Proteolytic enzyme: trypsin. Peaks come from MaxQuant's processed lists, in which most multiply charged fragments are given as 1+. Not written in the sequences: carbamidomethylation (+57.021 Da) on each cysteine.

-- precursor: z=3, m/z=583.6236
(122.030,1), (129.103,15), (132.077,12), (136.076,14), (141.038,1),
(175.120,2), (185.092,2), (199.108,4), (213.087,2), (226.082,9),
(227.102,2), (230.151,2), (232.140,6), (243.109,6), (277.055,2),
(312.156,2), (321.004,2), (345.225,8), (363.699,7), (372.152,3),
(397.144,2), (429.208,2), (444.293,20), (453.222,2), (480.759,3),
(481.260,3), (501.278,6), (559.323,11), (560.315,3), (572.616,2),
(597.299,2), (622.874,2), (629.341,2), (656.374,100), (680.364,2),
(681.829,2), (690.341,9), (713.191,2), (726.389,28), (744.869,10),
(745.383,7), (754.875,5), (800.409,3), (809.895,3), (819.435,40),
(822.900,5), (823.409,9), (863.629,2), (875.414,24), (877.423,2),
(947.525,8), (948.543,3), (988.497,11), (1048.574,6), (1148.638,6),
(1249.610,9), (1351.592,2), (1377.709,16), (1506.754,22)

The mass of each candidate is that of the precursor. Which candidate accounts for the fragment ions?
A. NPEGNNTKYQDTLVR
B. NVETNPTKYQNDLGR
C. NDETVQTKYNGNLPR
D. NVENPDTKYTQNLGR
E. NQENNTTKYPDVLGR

The answer is E, NQENNTTKYPDVLGR. b and y ions matched to peaks: 1 for A, 3 for B, 2 for C, 3 for D and 13 for E.

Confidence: confident
Fragment ions: 656.374 is y6, 819.435 is y7, 1506.754 is y13, 444.293 is y4, 1377.709 is y12, 136.076 is imm. Y, 559.323 is y5, 744.869 is y13-H2O 2+, 226.082 is b2-NH3, 345.225 is y3, 947.525 is y8, 232.140 is y2, 1048.574 is y9, 243.109 is b2, 372.152 is b3, 213.087 is internal PD, 312.156 is internal PDV, 230.151 is internal TK, 175.120 is y1, 185.092 is internal PD-CO